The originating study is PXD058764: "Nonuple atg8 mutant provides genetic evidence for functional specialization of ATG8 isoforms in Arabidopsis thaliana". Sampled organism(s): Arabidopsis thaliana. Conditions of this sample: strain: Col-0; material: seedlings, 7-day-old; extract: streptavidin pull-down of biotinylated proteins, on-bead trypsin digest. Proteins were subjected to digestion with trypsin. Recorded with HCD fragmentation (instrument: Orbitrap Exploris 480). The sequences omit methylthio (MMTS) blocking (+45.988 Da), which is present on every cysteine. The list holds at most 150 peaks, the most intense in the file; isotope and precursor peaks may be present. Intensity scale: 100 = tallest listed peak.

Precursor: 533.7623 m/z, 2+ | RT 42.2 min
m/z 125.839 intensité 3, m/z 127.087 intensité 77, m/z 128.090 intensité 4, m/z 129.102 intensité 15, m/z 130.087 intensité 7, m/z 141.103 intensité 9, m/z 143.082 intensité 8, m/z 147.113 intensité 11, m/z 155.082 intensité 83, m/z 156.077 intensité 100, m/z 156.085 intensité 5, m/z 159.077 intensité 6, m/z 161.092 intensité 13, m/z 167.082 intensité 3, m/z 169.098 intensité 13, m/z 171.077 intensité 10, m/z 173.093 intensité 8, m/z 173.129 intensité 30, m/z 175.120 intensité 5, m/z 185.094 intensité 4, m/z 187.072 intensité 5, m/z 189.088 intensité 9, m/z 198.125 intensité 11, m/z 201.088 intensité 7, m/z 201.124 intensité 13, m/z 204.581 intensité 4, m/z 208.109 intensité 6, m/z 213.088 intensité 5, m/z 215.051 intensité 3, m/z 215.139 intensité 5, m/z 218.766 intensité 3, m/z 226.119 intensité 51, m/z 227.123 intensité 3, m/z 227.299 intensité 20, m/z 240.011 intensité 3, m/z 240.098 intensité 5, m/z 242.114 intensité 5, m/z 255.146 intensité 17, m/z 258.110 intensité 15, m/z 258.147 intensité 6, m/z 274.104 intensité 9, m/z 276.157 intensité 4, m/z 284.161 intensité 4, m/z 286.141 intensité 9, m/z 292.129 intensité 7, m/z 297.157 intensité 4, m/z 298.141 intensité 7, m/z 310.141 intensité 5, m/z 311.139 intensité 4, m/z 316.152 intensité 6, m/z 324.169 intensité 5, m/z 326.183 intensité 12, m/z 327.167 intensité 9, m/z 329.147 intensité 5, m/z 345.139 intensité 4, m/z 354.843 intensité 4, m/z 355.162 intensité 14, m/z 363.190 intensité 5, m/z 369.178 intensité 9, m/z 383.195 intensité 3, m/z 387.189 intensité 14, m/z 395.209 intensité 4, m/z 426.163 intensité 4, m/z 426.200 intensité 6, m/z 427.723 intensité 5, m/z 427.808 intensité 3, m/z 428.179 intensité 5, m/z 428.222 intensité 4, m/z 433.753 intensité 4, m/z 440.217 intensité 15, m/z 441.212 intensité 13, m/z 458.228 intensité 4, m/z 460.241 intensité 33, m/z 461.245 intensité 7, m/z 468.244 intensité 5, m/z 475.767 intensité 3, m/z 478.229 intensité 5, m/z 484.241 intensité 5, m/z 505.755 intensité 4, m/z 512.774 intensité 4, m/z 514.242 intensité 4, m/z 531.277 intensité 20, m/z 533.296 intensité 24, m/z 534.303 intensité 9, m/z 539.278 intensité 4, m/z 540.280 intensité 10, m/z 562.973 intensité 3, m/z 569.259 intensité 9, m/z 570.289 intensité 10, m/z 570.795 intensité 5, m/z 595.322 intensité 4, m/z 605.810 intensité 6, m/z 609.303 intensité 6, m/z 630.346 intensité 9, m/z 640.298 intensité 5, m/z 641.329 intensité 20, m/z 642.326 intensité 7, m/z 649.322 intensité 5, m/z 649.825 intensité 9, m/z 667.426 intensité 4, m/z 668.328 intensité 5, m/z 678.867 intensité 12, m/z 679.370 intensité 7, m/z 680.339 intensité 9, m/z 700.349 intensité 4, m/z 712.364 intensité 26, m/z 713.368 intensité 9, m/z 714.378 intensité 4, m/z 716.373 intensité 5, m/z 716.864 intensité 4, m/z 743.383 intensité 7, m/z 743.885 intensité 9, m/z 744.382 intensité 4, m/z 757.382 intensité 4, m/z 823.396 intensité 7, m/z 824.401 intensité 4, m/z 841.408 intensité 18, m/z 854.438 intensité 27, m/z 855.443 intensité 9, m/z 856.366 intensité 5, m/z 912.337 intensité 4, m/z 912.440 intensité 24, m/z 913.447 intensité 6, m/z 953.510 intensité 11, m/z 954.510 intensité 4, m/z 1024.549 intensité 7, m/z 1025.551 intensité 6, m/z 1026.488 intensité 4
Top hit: GPAEATVDAVH [0.99]
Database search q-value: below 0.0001; Source protein: Phragmoplastin DRP1C (DRP1C, Q8LF21); Residues: 421-431; Species: Arabidopsis thaliana; Precursor neutral mass: 1065.510 Da; Termini: one end was not made by the enzyme
Ion assignments: a2 at 127.087; a2 M+1 at 128.090; PA-CO internal at 141.103; b2 at 155.082; y1 at 156.077; b2 M+1 at 156.085; DA-CO internal at 159.077; PA internal at 169.098; AT internal at 173.093; TV-CO internal at 173.129; DA internal at 187.072; a3 at 198.125; AE internal at 201.088; TV internal at 201.124; b3-H2O at 208.109; b3 at 226.119; b3 M+1 at 227.123; y2 at 255.146; VDA internal at 286.141; PAE internal at 298.141; TVD internal at 316.152; y3 at 326.183; a4 at 327.167; b4 at 355.162; PAEA internal at 369.178; ATVD internal at 387.189; b5 at 426.200; y4 at 441.212; y5 at 540.280; y6 at 641.329; y6 M+1 at 642.326; y7 at 712.364; y7 M+1 at 713.368; y7 M+2 at 714.378; y8-H2O at 823.396; y8-H2O M+1 at 824.401; y8 at 841.408; y9 at 912.440; y9 M+1 at 913.447